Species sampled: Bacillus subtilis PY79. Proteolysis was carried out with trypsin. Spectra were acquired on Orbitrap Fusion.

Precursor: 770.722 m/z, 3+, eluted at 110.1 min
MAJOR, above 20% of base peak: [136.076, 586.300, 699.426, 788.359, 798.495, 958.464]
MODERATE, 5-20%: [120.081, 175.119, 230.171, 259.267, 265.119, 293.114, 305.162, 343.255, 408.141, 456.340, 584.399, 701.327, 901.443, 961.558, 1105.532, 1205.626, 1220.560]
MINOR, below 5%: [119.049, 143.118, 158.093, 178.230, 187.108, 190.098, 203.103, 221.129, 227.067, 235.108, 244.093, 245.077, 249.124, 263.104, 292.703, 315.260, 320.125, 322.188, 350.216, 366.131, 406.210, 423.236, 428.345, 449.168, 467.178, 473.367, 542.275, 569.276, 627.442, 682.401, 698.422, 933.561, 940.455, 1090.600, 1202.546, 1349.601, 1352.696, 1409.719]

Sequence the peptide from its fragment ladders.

The precursor has m/z 770.722 and charge 3+, which gives a neutral mass of 2309.144 Da.

y ladder as read from the C-terminus, with water plus a proton (19.018) as the base:
y1 175.119: +156.101 = R
y2 322.188: +147.069 = F
y3 423.236: +101.048 = T
y4 586.300: +163.064 = Y
y5 701.327: +115.027 = D
y6 788.359: +87.032 = S
y7 901.443: +113.084 = L/I
y8 958.464: +57.021 = G
y9 1105.532: +147.068 = F
y10 1220.560: +115.028 = D
y11 1349.601: +129.041 = E
Mass difference, last y ion to MH+: 960.55 = residues left unassigned

b ladder as read from the N-terminus, with a proton (1.007) as the base:
b1 343.255: +342.248 = L/I with the terminal +229.16
b2 456.340: +113.085 = L/I
b3 584.399: +128.059 = Q
b4 699.426: +115.027 = D
b5 798.495: +99.069 = V
b6 961.558: +163.063 = Y
b7 1090.600: +129.042 = E
b8 1205.626: +115.026 = D
b9 1352.696: +147.070 = F
b10 1409.719: +57.023 = G

Matched peptide: [+229.1629]-LIQDVYEDFGLSDYTFR. Calculated mass: 2309.142 Da. The masses do not tell L from I, so that choice is not read from the ladders.

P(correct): 0.99
Interpreted peaks: 175.119 [y1]; 322.188 [y2]; 423.236 [y3]; 586.300 [y4]; 701.327 [y5]; 788.359 [y6]; 901.443 [y7]; 958.464 [y8]; 1105.532 [y9]; 1220.560 [y10]; 1349.601 [y11]; 343.255 [b1]; 456.340 [b2]; 584.399 [b3]; 699.426 [b4]; 798.495 [b5]; 961.558 [b6]; 1090.600 [b7]; 1205.626 [b8]; 1352.696 [b9]; 1409.719 [b10]; 158.093 [y1-17]; 305.162 [y2-17]; 406.210 [y3-17]; 569.276 [y4-17]; 940.455 [y8-18]; 1202.546 [y10-18]; 682.401 [b4-17]; 315.260 [a1]; 428.345 [a2]; 933.561 [a6]; 221.129 [int. TF-28]; 227.067 [int. ED-18]; 235.108 [int. DF-28]; 244.093 [int. QD]; 245.077 [int. ED]; 249.124 [int. TF]; 263.104 [int. DF]; 265.119 [int. YT]; 293.114 [int. YE]; 320.125 [int. DFG]; 366.131 [int. SDY]; 408.141 [int. YED]; 449.168 [int. EDFG]; 467.178 [int. SDYT]; 120.081 [imm. F]; 136.076 [imm. Y]; 230.171 [cleaved tag]